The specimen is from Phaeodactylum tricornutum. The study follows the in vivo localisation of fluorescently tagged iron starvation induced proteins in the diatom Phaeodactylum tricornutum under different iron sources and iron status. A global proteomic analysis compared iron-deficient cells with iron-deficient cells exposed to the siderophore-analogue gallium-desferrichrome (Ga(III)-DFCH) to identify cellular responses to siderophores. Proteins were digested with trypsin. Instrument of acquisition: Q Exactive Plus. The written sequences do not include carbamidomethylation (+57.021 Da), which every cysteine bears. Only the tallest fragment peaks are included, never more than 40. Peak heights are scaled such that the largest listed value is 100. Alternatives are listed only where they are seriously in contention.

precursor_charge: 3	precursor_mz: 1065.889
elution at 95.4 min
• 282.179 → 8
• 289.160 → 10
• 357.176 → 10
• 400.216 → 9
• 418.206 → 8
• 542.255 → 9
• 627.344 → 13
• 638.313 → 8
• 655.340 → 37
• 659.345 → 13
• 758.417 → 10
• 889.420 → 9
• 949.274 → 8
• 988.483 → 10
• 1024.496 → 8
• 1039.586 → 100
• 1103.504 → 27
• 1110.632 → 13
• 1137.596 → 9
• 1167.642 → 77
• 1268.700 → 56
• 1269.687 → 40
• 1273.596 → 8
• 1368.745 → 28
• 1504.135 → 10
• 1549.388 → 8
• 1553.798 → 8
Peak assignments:
- y2+ +NR, 289.160
- y3+ +E, 418.206
- y5+ +LQ, 659.345
- y6+ +V, 758.417
- y9+ +PLA, 1039.586
- y10+ +A, 1110.632
- y11+ +G, 1167.642
- y12+ +T, 1268.700
- y15+ +DAV, 1553.798
- b3+ +NLE, 357.176
- b5+ +QG, 542.255
- b6+ +L, 655.340
- b11+, 1024.496
- b12+ +L, 1137.596
- b6-NH3+, 638.313
- a6+, 627.344
- int. LPA, 282.179
Hits:
1. NLEQGLPAGSGLFCVVDAVTGAPLAVLQENR	0.90
Modifications: only the fixed ones
Elemental formula: C139H227N39O45S
Calculated monoisotopic mass: 3194.6394 Da
Intensity explained: 72%
Bonds covered: 14 of 30
Protein: Ornithine cyclodeaminase (PTTT1_LOCUS48547, A0A8J9X9H9)
Protein positions: 106-136
Taxon: Phaeodactylum tricornutum
Neutral mass: 3194.645 Da
Order not shown by the fragments: N1-E3, Q4-G5, P7-G11, F13-V16, D17-V19, P23-A25, L27-Q28, N30-R31